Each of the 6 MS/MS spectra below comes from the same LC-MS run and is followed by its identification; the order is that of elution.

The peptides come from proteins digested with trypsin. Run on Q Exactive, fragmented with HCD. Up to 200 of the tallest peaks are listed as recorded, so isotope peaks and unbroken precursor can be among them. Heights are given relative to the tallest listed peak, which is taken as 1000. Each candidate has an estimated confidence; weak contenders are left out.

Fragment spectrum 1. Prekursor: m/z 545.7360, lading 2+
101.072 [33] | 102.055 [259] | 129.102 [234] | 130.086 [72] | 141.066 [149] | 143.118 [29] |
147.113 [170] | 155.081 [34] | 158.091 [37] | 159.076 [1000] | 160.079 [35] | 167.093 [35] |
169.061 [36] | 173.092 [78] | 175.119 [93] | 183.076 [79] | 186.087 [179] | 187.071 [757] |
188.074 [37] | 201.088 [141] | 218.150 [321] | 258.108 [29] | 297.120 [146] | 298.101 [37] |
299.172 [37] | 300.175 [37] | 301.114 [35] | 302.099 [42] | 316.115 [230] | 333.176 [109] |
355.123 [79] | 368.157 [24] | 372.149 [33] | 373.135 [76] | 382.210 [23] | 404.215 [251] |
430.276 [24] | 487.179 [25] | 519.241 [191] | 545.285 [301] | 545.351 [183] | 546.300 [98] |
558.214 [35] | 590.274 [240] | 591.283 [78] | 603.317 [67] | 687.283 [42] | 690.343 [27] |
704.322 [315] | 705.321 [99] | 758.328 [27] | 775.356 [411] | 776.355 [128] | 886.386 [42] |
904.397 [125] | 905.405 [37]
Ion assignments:
147.113	y1 +K
218.150	y2 +A
333.176	y3 +D
404.215	y4 +A
519.241	y5 +D
590.274	y6 +A
704.322	y7 +N
775.356	y8 +A
904.397	y9 +E
187.071	b2 +DA
316.115	b3 +E
129.102	y1-H2O
130.086	y1-NH3
758.328	y8-NH3
886.386	y9-H2O
169.061	b2-H2O
298.101	b3-H2O
159.076	a2
158.091	int. AN-CO
173.092	int. AE-CO
183.076	int. AE-H2O
186.087	int. AN
201.088	int. AE
258.108	int. ADA
301.114	int. NAD
302.099	int. DAD
372.149	int. ANAD
373.135	int. ADAD
102.055	immonium E
160.079	a2 isotope
188.074	b2 isotope
591.283	y6 isotope
705.321	y7 isotope
776.355	y8 isotope
905.405	y9 isotope
What it could be:
1) DAEANADADAK (99%)
Molecular formula: C42H67N13O21 | Calculated monoisotopic mass: 1089.4574 Da

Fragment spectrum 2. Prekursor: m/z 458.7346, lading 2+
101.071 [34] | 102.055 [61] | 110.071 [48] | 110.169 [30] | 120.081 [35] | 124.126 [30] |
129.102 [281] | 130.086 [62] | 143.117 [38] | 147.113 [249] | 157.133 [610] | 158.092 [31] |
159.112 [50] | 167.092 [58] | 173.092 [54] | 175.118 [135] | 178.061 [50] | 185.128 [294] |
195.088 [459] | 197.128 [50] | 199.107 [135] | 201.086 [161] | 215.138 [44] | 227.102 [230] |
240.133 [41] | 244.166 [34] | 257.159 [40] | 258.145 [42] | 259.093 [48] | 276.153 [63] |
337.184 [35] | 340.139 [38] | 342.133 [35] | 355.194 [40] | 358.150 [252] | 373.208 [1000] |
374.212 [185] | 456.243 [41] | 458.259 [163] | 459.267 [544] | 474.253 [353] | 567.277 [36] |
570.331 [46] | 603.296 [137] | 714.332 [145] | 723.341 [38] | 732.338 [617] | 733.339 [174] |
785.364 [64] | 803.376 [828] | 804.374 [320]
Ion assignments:
147.113	y1 +K
276.153	y2 +E
373.208	y3 +P
474.253	y4 +T
603.296	y5 +E
732.338	y6 +E
803.376	y7 +A
185.128	b2 +IA
129.102	y1-H2O
130.086	y1-NH3
258.145	y2-H2O
355.194	y3-H2O
456.243	y4-H2O
714.332	y6-H2O
785.364	y7-H2O
157.133	a2
173.092	int. AE-CO
199.107	int. TP
201.086	int. AE
227.102	int. PE
259.093	int. EE
102.055	immonium E
374.212	y3 isotope
733.339	y6 isotope
804.374	y7 isotope
What it could be:
1) IAEETPEK (99%)
Molecular formula: C39H65N9O16 | Calculated monoisotopic mass: 915.4549 Da

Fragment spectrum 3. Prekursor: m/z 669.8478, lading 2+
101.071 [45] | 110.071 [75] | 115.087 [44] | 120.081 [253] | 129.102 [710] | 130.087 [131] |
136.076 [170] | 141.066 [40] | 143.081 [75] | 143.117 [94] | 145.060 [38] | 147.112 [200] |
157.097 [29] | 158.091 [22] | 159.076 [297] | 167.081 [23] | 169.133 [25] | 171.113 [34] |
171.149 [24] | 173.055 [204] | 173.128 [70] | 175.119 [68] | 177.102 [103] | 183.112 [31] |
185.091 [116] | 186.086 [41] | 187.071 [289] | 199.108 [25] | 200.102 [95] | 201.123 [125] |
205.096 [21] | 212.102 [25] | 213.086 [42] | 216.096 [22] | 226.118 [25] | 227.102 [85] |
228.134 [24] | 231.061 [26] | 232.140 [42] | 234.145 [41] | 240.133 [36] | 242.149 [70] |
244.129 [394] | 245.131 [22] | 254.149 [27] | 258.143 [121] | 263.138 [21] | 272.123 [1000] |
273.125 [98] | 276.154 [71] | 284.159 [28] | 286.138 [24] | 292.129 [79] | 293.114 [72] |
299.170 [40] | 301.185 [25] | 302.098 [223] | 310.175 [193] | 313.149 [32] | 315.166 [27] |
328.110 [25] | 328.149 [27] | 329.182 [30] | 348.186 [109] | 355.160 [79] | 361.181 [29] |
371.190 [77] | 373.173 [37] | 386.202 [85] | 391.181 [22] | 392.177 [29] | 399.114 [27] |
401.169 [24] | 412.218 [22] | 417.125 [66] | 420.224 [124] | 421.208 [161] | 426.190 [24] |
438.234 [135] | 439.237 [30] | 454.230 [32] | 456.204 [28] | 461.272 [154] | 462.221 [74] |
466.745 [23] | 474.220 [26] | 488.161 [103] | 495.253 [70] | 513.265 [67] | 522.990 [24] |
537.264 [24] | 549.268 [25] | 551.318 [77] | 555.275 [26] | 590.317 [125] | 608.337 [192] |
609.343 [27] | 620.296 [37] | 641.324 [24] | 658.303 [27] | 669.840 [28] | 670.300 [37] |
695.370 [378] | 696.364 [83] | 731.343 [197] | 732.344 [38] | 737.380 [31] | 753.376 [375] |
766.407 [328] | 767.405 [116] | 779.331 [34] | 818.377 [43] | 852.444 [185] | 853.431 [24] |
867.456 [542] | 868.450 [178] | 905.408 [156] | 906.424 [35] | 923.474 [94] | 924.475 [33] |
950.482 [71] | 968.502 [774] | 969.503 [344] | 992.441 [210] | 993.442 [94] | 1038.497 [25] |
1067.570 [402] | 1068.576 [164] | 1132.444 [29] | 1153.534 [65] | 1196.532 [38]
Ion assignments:
147.112	y1 +K
310.175	y2 +Y
438.234	y3 +Q
551.318	y4 +L
608.337	y5 +G
695.370	y6 +S
348.186	y6²⁺
766.407	y7 +A
867.456	y8 +T
968.502	y9 +T
1067.570	y10 +V
173.055	b2 +DG
272.123	b3 +V
371.190	b4 +V
129.102	y1-H2O
130.087	y1-NH3
420.224	y3-H2O
421.208	y3-NH3
454.230	b5-H2O
555.275	b6-H2O
145.060	a2
244.129	a3
141.066	int. AS-H2O
143.117	int. GL-CO
157.097	int. GV
159.076	int. AS
171.113	int. GL
173.128	int. VT-CO
183.112	int. VT-H2O
201.123	int. VT
216.096	int. ASG
240.133	int. SGL-H2O
242.149	int. LQ
258.143	int. SGL
292.129	int. QY
299.170	int. GLQ
329.182	int. ASGL
386.202	int. SGLQ
101.071	immonium Q
136.076	immonium Y
245.131	a3 isotope
273.125	b3 isotope
439.237	y3 isotope
609.343	y5 isotope
767.405	y7 isotope
969.503	y9 isotope
1068.576	y10 isotope
What it could be:
1) DGVVTTASGLQYK (99%)
Molecular formula: C58H95N15O21 | Calculated monoisotopic mass: 1337.6827 Da

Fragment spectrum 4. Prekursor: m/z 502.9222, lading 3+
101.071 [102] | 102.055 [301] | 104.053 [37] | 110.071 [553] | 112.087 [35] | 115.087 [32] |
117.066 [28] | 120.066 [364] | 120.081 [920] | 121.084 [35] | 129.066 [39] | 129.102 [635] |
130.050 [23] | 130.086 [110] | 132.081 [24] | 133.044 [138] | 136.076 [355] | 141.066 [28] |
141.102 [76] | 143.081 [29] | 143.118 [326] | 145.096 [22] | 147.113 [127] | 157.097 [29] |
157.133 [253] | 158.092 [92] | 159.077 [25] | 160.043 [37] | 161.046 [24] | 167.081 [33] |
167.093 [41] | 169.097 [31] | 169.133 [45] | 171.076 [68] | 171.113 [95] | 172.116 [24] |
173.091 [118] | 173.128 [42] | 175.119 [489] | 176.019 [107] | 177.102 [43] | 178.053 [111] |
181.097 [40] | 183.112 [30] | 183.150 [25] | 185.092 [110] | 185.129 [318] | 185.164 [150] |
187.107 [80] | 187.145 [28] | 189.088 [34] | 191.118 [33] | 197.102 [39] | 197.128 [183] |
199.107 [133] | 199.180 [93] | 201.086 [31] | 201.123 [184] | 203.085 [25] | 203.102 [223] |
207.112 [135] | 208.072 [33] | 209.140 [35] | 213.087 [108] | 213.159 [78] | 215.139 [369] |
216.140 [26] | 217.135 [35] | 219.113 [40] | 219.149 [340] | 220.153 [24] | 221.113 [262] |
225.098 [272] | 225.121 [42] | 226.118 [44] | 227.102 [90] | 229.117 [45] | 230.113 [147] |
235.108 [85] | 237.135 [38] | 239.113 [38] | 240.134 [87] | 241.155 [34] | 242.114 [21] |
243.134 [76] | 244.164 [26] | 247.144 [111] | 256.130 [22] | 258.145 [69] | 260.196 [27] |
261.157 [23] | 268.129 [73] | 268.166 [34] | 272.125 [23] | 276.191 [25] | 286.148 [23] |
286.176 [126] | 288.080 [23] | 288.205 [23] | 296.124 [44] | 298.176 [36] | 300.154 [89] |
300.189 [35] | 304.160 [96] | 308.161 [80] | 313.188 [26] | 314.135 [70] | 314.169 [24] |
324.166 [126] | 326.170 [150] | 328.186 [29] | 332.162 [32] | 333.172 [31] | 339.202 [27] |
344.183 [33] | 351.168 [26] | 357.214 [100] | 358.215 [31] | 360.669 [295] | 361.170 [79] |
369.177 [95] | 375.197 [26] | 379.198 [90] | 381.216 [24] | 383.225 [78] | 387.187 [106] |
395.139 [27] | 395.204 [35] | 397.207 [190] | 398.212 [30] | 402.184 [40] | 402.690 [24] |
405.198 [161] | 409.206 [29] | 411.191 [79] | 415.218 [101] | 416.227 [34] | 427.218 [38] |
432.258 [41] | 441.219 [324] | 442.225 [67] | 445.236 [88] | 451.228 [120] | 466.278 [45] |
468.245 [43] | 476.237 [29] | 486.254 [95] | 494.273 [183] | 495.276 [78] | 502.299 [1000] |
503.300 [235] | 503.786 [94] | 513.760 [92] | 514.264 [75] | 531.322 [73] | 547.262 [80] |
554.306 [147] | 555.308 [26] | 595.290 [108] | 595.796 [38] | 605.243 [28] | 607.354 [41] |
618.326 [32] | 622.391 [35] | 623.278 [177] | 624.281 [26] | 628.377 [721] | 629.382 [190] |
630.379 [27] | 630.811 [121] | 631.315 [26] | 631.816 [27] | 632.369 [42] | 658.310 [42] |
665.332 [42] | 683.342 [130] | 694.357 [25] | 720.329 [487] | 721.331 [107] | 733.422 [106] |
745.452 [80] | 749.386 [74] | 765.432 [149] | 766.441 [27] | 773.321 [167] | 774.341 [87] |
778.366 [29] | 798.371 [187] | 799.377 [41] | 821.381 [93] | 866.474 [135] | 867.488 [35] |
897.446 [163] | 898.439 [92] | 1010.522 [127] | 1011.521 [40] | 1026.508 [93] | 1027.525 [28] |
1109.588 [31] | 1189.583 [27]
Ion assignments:
175.119	y1 +R
432.258	y4 +LSG
531.322	y5 +V
628.377	y6 +P
765.432	y7 +H
383.225	y7²⁺
866.474	y8 +T
1026.508	y9 +C[+57.0215]
513.760	y9²⁺
1189.583	y10 +Y
595.290	y10²⁺
630.811	y11²⁺ +A
247.144	b2 +VF
158.092	y1-NH3
219.149	a2
300.189	int. VLS
357.214	int. VLSG
395.139	int. AYC[+57.0215]
110.071	immonium H
112.087	immonium R-NH3
120.081	immonium F
133.044	immonium C(cam)
136.076	immonium Y
121.084	immonium F isotope
220.153	a2 isotope
358.215	int. VLSG isotope
514.264	y9²⁺ isotope
595.796	y10²⁺ isotope
629.382	y6 isotope
630.379	y6 2nd isotope
631.315	y11²⁺ isotope
631.816	y11²⁺ 2nd isotope
766.441	y7 isotope
What it could be:
1) VFAYC[+57.0215]THPVLSGR (99%)
Molecular formula: C68H103N19O18S | Calculated monoisotopic mass: 1505.7449 Da
Looks chimeric with: GISHVIVDEIHER, 3+, precursor 501.94. Ions: b2 171.113, b3 258.145, y2 304.160, b4 395.204, y3 441.219, b5 494.273, y4 554.306, b6 607.354, y5 683.342, y6 798.371, y7 897.446, y8 1010.522, y9 1109.588

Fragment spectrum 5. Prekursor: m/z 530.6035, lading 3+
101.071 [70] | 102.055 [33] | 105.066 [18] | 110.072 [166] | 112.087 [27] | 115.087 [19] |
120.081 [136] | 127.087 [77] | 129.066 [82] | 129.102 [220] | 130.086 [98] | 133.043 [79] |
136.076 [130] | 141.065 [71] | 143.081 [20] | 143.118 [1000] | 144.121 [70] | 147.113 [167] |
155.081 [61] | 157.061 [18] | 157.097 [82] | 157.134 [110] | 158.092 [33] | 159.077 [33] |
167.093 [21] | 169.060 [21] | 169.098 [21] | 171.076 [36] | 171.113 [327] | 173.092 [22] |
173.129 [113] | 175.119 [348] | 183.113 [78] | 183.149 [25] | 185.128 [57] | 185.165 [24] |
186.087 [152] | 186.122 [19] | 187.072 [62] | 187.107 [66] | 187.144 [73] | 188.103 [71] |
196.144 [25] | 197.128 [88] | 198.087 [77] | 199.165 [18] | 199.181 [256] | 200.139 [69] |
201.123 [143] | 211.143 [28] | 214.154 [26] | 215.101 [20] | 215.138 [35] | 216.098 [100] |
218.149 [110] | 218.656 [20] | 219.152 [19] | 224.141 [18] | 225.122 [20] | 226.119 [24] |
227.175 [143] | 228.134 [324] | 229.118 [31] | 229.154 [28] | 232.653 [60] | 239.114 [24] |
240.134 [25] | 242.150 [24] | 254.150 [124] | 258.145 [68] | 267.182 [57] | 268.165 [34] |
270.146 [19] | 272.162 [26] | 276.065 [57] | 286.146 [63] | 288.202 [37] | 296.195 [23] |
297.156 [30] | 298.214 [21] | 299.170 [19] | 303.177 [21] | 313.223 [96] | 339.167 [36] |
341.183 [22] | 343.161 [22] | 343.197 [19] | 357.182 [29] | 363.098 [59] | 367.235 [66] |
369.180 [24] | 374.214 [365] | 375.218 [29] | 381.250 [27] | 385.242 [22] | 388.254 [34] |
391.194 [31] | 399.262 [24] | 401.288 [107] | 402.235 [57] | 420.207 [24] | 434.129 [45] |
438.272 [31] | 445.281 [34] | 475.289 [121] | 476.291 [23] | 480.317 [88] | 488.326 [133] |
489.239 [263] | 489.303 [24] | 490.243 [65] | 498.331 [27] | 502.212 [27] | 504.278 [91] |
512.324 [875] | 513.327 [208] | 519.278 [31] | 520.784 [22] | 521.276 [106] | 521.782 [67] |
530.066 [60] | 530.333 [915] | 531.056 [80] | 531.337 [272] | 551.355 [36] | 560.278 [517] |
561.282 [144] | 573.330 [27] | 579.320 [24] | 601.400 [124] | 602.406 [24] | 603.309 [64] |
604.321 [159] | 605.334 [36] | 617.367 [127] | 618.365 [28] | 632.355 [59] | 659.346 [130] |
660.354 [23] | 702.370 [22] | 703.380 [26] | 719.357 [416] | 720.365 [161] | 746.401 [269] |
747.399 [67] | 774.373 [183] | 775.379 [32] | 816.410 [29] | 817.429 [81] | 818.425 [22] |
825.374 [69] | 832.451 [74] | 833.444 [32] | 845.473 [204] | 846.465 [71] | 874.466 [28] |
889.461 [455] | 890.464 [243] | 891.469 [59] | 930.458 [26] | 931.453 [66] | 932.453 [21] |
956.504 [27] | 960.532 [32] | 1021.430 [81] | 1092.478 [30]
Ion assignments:
175.119	y1 +R
303.177	y2 +Q
374.214	y3 +A
489.239	y4 +D
659.346	y6 +AV
774.373	y7 +D
1021.430	y9 +SC[+57.0215]
1092.478	y10 +A
227.175	b2 +LL
298.214	b3 +A
399.262	b4 +T
498.331	b5 +V
931.453	b9
158.092	y1-NH3
502.212	y9-H2O²⁺
381.250	b4-H2O
480.317	b5-H2O
551.355	b6-H2O
199.181	a2
101.071	immonium Q
112.087	immonium R-NH3
133.043	immonium C(cam)
375.218	y3 isotope
490.243	y4 isotope
660.354	y6 isotope
775.379	y7 isotope
932.453	b9 isotope
What it could be:
1) LLATVASC[+57.0215]DAVDAQR (90%)
2) LLATVASC[+57.0215]DVADAQR (5%)
These differ by one swap of neighbours.
Molecular formula: C65H112N20O24S | Calculated monoisotopic mass: 1588.7879 Da

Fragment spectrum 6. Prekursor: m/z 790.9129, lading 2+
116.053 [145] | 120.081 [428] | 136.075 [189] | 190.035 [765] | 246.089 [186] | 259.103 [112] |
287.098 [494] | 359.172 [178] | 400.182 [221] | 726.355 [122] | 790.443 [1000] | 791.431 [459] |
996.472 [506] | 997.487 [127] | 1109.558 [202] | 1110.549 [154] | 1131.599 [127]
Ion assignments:
996.472	y9
1109.558	y10 +I
246.089	b3 +GMG
359.172	b4 +L
120.081	immonium F
What it could be:
1) GMGLLIGC[+57.0215]VLSDAFK (90%)
Molecular formula: C70H117N17O20S2 | Calculated monoisotopic mass: 1579.8102 Da